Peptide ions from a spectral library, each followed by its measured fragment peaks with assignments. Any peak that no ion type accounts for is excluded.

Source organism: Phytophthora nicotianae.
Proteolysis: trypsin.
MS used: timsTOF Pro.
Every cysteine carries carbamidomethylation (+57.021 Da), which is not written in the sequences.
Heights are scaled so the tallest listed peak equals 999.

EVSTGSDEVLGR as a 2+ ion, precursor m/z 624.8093
345.225 67 y3
444.293 72 y4
501.752 65 y10-H2O^2+
573.337 73 y5
615.801 22 p-H2O^2+
658.266 23 b7-H2O
688.363 251 y6
775.400 185 y7
787.311 82 b8-H2O
815.386 40 y8-NH3
832.419 684 y8
886.390 38 b9-H2O
933.470 303 y9
1002.477 44 y10-H2O
1017.486 22 b10
1020.499 999 y10
1248.603 200 p
Estimated probability: 99%